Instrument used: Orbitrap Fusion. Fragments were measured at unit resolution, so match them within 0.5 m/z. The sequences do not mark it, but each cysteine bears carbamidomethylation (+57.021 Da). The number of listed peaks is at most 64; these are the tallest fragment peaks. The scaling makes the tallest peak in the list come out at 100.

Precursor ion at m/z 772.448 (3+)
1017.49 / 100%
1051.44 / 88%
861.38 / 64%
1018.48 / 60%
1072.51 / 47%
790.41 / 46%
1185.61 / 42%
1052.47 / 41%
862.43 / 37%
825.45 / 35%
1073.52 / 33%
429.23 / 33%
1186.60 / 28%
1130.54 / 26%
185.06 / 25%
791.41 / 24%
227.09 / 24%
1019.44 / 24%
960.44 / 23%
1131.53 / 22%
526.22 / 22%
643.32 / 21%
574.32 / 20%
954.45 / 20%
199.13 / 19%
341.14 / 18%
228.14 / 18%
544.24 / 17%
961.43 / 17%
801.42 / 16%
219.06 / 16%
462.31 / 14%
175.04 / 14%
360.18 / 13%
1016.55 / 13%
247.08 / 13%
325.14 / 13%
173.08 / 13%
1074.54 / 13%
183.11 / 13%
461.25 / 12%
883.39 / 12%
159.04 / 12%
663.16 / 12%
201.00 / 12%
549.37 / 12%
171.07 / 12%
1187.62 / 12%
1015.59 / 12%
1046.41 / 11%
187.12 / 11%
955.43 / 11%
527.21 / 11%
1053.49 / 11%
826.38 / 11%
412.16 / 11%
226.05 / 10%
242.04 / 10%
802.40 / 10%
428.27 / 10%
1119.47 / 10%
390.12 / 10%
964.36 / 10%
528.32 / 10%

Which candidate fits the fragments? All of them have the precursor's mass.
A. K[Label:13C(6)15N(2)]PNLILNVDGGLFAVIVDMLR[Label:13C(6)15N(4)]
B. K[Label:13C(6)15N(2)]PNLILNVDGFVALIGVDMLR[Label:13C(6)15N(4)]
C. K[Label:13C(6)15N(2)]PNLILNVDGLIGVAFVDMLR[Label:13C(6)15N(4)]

The peptide is K[Label:13C(6)15N(2)]PNLILNVDGLIGVAFVDMLR[Label:13C(6)15N(4)] (C). Tally of matched b and y ions: 13 for A, 10 for B and 16 for C.

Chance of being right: 0.99
Fragment assignments:
y1	185.06
y3-NH3	412.16
y3	429.23
b4	461.25
y4-H2O	526.22
y4	544.24
b5	574.32
y5	643.32
y6	790.41
y6 M+1	791.41
b7	801.42
b7 M+1	802.40
y7	861.38
y7 M+1	862.43
y8	960.44
y8 M+1	961.43
b9	1015.59
y9	1017.49
y9 M+1	1018.48
b10	1072.51
b10 M+1	1073.52
y10	1130.54
y10 M+1	1131.53
b11	1185.61
b11 M+1	1186.60